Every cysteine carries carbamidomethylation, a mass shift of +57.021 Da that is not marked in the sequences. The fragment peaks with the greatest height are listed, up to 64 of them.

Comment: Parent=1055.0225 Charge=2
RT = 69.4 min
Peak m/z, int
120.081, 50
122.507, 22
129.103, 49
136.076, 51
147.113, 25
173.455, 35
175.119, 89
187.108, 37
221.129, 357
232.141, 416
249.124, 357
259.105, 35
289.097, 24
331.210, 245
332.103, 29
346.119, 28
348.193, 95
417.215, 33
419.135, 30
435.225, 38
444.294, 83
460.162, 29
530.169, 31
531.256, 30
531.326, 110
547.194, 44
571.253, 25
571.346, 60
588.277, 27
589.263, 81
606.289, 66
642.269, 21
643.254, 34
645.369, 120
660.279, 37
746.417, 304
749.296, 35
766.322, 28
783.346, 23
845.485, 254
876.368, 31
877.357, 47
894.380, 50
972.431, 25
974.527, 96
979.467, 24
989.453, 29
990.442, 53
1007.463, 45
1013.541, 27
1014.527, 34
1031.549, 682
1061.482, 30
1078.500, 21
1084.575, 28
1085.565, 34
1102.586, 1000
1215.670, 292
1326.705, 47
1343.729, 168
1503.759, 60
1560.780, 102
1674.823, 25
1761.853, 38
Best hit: TFVSNGCQIAGEVTNSIVGR - almost certain
Formula: C88H145N27O31S
Mass error: -0.8 ppm
Backbone bonds with an ion: 18 of 19
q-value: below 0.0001
Order not shown by the fragments: T1-F2
Labelled peaks:
1102.586	y11
1031.549	y10
232.141	y2
221.129	a2
249.124	b2
746.417	y7
1215.670	y12
845.485	y8
331.210	y3
1343.729	y13
645.369	y6
531.326	y5
1560.780	y15
974.527	y9
348.193	b3
175.119	y1
444.294	y4
589.263	b6-17
606.289	b6
1503.759	y14
990.442	b9-17
120.081	immonium F
894.380	b8
877.357	b8-17
1326.705	y13-17
1007.463	b9
435.225	b4
1761.853	y17
187.108	internal VS
749.296	b7-17
259.105	internal SNG
1085.565	y11-17
1014.527	y10-17
417.215	b4-18
876.368	b8-18
1061.482	b10-17
419.135	internal SNGC
531.256	b5-18
989.453	b9-18
332.103	internal NGC
460.162	internal NGCQ
346.119	internal GCQ
1084.575	y11-18
766.322	b7
588.277	b6-18
1013.541	y10-18
1674.823	y16
289.097	internal CQ
979.467	a9
1078.500	b10

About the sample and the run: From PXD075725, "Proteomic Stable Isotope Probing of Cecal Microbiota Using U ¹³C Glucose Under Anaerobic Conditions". Conditions of this sample: organism: mouse cecal microbiota; treatment: 100% U-13C glucose labelling; medium: deoxygenated M9 medium with 0.3 g/L sodium thioglycolate; setting: anaerobic incubation. Digest: trypsin. MS2 spectra: HCD, acquired on Orbitrap Fusion Lumos.